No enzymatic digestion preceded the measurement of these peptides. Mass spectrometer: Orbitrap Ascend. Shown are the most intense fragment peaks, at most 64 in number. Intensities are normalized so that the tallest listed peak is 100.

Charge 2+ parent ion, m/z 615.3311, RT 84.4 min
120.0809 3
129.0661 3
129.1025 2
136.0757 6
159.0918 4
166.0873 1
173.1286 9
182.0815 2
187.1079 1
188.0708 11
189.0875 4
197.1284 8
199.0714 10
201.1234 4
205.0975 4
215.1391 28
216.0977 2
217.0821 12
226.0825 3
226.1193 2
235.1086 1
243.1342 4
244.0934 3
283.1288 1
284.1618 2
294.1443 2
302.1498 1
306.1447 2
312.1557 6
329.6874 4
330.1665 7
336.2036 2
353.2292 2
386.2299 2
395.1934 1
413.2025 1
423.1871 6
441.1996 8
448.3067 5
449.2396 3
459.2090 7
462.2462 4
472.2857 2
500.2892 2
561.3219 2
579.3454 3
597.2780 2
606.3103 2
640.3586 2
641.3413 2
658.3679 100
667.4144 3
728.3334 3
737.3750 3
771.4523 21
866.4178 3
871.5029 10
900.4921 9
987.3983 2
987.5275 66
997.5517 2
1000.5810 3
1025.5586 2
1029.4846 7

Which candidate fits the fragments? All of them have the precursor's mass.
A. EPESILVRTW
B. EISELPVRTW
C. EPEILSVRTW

B, namely EISELPVRTW. Number of matched b and y ions: 5 for A, 13 for B and 5 for C.

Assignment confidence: firm
Interpreted peaks:
ion	m/z
imm(W)	159.0918
internal IS-CO	173.1286
internal SE-CO	189.0875
internal PV	197.1284
internal SE-H2O	199.0714
internal IS	201.1234
y1	205.0975
a2	215.1391
internal SE	217.0821
b2	243.1342
y2	306.1447
b3-H2O	312.1557
y5++	329.6874
b3	330.1665
internal PVR	353.2292
y6++	386.2299
b4-H2O	441.1996
b4	459.2090
y3	462.2462
y5-H2O	640.3586
y5-NH3	641.3413
y5	658.3679
y6	771.4523
y7	900.4921
y8	987.5275
b9	1025.5586